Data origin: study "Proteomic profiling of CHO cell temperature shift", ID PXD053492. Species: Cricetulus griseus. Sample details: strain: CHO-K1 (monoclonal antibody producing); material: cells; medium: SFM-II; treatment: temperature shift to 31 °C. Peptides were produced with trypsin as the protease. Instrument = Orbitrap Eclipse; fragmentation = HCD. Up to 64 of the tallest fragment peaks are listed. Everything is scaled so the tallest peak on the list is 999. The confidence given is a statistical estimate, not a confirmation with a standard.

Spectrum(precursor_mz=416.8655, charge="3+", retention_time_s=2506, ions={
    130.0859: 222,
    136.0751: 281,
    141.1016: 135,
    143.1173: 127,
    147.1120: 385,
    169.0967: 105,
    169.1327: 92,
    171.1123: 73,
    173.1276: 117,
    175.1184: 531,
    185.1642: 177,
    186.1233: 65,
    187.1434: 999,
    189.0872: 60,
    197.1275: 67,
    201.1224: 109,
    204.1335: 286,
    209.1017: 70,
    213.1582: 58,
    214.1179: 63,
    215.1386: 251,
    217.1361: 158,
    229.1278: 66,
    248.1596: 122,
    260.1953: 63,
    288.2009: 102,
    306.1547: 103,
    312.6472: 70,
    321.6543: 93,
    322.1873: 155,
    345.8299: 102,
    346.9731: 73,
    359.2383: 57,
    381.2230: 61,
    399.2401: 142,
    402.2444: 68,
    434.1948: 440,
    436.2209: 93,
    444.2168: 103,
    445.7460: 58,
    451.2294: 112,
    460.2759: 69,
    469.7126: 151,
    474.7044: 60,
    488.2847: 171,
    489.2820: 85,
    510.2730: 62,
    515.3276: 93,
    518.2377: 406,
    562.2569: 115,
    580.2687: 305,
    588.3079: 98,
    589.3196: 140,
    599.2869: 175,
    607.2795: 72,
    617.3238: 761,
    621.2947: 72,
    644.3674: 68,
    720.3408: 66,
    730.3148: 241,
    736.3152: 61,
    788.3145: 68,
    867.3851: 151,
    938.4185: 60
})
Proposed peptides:
  GGVPAHMYGMTK: 99%
Modifications: none
Theoretical neutral mass: 1247.5791 Da
Mass error: -3.5 ppm
Bonds covered: 7 of 11
Protein match: Ecdysoneless cell cycle regulator (Ecd, G3I2P4)
Residues: 69-80
Residues the ladder does not order: G1-V3, H6-M7, G9-M10
Fragment ions:
y_7++ 434.1948
y_9++ 518.2377
y_1 147.1120
immonium Y 136.0751
y_1-NH3 130.0859
y_5 599.2869
y_8++ 469.7126
y_7 867.3851
y_2 248.1596
internal PAH 306.1547
y_9+++ 345.8299
y_4 436.2209
a_3 186.1233
b_3 214.1179
y_8 938.4185
Probable second peptide in the scan: RADTYELQVR [z=3] - y_1 175.1184, y_3 402.2444, b_4 444.2168, y_4 515.3276, b_5 607.2795, y_5 644.3674